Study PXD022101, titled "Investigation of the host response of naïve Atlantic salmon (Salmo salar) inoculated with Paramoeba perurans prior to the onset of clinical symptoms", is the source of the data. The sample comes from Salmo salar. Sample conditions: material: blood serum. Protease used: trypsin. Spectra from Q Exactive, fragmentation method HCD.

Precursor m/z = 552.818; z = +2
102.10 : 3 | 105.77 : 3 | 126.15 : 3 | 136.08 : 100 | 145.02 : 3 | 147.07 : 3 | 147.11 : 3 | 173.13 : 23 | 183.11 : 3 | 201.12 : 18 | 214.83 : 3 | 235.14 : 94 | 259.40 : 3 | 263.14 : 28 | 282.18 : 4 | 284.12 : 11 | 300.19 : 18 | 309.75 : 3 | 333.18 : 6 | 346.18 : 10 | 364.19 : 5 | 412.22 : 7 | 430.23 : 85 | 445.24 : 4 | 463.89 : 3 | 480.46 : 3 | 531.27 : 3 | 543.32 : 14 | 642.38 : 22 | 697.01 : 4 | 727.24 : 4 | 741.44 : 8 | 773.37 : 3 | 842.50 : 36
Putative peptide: YVTVVLPGEK (confident, 99%)
PTMs: none
Molecular formula: C52H85N11O15
Matched intensity: 92%
Cleavages seen: 7 of 9
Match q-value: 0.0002
From protein: Uncharacterized protein isoform X1 (LOC106581121, A0A1S3NSH8)
Observed mass: 1103.621 Da
Residues whose order the peaks leave open: Y1-V2, G8-E9
Identified fragments: 147.11 is y1, 333.18 is y3, 430.23 is y4, 543.32 is y5, 642.38 is y6, 741.44 is y7, 842.50 is y8, 263.14 is b2, 364.19 is b3, 412.22 is y4-H2O, 346.18 is b3-H2O, 445.24 is b4-H2O, 235.14 is a2, 173.13 is internal-VT-CO, 183.11 is internal-VT-H2O, 201.12 is internal-VT, 282.18 is internal-VTV-H2O, 284.12 is internal-PGE, 300.19 is internal-VTV, 136.08 is imm Y